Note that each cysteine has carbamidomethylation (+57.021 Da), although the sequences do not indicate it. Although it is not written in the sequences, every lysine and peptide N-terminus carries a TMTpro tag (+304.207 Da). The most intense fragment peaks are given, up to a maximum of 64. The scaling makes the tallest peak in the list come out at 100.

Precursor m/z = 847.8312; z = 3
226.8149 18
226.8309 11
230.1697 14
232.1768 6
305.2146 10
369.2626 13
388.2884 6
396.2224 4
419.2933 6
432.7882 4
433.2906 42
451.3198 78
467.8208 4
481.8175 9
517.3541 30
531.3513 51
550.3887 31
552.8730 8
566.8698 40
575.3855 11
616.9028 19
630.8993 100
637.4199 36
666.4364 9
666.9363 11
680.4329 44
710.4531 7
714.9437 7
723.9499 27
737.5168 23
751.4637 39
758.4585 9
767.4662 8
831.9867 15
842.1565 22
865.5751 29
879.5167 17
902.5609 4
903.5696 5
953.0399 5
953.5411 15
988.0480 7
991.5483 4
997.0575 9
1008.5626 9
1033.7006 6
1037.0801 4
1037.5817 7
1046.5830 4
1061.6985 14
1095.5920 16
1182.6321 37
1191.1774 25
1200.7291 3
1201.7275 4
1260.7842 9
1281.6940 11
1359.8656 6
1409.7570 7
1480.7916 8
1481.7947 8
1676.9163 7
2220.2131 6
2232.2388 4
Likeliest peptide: KQPVAQVSSEQNSVK
Assignment confidence: near certain, 99%
Mods: only the fixed ones | Calculated monoisotopic mass: 2540.4744 Da | Share of listed intensity explained: 77% | Cleavages seen: 14 of 14 | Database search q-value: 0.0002 | From protein: Uncharacterized protein (Bd2436, Q6MKF8) | Protein positions: 428-442 | Species: Bdellovibrio bacteriovorus | Precursor neutral mass: 2540.472 Da
Peak annotations: tag ion = 305.2146, b1^2 = 369.2626, int. QPVA = 396.2224, b2^2 = 433.2906, y1 = 451.3198, b3^2 = 481.8175, b4^2 = 531.3513, y2 = 550.3887, b5^2 = 566.8698, b6^2 = 630.8993, y3 = 637.4199, b7^2 = 680.4329, b8-18^2 = 714.9437, b8^2 = 723.9499, b1 = 737.5168, y4 = 751.4637, b9-18^2 = 758.4585, b9^2 = 767.4662, b10^2 = 831.9867, precursor-17^3 = 842.1565, b2 = 865.5751, y5 = 879.5167, b12^2 = 953.0399, b13-17^2 = 988.0480, y6 = 1008.5626, a4 = 1033.7006, b14-18^2 = 1037.0801, b14-17^2 = 1037.5817, b4 = 1061.6985, y7 = 1095.5920, y8 = 1182.6321, b6 = 1260.7842, y9 = 1281.6940, b7 = 1359.8656, y10 = 1409.7570, y11 = 1480.7916, y11 13C = 1481.7947, y13 = 1676.9163

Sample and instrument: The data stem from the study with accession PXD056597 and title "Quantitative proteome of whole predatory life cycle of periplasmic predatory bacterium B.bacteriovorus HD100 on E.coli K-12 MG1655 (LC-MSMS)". Sampled organism(s): Bdellovibrio bacteriovorus HD100. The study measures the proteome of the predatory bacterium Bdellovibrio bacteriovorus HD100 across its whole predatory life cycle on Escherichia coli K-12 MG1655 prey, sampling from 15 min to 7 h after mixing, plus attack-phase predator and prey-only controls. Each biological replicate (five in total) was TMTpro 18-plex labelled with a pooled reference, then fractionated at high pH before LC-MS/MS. Sample details: strain: HD100 and K-12 MG1655; material: cell pellet; genotype: wild type; medium: Ca/HEPES buffer. Proteins were subjected to digestion with trypsin. The peptides were measured on Orbitrap Fusion Lumos.